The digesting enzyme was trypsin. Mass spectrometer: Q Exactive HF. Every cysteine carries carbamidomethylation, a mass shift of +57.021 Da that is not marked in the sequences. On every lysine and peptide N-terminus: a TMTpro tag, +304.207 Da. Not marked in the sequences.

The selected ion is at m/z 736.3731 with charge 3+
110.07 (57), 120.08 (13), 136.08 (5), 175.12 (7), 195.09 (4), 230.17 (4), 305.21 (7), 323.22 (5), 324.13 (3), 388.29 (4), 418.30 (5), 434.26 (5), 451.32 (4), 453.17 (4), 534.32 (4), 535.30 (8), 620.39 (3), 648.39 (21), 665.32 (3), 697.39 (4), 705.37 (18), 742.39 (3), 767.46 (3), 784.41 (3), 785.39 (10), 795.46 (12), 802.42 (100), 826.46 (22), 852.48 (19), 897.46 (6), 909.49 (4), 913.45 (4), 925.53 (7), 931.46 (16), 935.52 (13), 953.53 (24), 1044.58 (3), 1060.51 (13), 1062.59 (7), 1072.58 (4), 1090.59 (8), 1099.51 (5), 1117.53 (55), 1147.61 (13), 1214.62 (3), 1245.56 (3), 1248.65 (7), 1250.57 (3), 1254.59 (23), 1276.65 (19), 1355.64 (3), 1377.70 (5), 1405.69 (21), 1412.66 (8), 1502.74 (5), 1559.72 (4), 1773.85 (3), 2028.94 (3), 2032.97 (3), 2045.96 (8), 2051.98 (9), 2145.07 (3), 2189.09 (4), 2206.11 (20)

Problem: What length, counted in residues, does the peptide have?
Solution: 17 residues.

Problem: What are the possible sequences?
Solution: ETLFGTHGEEPPFTNAR
Reliability: almost certain, 99%

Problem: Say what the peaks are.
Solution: 175.12 y1, 705.37 y6, 802.42 y7, 931.46 y8, 1060.51 y9, 1117.53 y10, 1254.59 y11, 1355.64 y12, 1412.66 y13, 1559.72 y14, 1773.85 y16, 434.26 b1, 535.30 b2, 648.39 b3, 795.46 b4, 852.48 b5, 953.53 b6, 1090.59 b7, 1147.61 b8, 1276.65 b9, 1405.69 b10, 1502.74 b11, 784.41 y7-H2O, 785.39 y7-NH3, 913.45 y8-H2O, 1099.51 y10-H2O, 935.52 b6-H2O, 1072.58 b7-H2O, 620.39 a3, 767.46 a4, 925.53 a6, 1062.59 a7, 1248.65 a9, 1377.70 a10, 195.09 int(HG), 324.13 int(HGE), 453.17 int(HGEE), 110.07 imm H, 120.08 imm F, 305.21 intact tag

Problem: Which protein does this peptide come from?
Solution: Tissue factor (F3, P42533), residues 115 to 131.

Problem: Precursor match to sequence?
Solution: The calculated m/z equals 736.3733; accordingly, the error equals -0.2 ppm.

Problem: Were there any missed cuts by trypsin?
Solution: Count: 0.

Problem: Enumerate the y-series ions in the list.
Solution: y1, y6, y7, y8, y9, y10, y11, y12, y13, y14 and y16.